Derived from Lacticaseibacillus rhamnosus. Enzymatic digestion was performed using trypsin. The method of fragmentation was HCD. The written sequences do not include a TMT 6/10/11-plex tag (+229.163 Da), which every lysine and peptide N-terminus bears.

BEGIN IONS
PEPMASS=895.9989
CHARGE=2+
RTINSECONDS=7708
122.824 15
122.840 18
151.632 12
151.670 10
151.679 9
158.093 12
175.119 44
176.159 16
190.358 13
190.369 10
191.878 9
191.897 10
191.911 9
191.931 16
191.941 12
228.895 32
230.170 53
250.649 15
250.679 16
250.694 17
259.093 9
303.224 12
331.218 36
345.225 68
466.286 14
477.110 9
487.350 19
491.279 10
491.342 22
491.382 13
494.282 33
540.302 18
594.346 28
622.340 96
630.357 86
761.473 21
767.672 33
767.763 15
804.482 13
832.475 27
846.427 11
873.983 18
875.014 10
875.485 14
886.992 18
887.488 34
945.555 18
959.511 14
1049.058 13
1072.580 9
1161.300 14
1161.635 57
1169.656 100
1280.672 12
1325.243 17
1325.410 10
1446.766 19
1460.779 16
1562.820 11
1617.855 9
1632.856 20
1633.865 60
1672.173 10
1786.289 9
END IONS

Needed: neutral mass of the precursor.
The calculation (m/z − 1.00728) × 2 returns 1789.983 Da.

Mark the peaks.
y1 +R: 175.119
y3 +AV: 345.225
y6 +IGD: 630.357
y8 +TD: 846.427
y9 +I: 959.511
y11 +PL: 1169.656
y13 +YQ: 1460.779
b1 +T: 331.218
b2 +Y: 494.282
b3 +Q: 622.340
b5 +PL: 832.475
b6 +I: 945.555
b8 +TD: 1161.635
b11 +IGD: 1446.766
y1-NH3: 158.093
y12-NH3: 1280.672
a1: 303.224
a2: 466.286
a3: 594.346
a5: 804.482
prec-H2O²⁺: 886.992
prec-NH3²⁺: 887.488
internal-PLITD: 540.302
intact tag: 230.170

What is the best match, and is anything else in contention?
TYQPLITDIGDAVR
Assignment confidence: 99%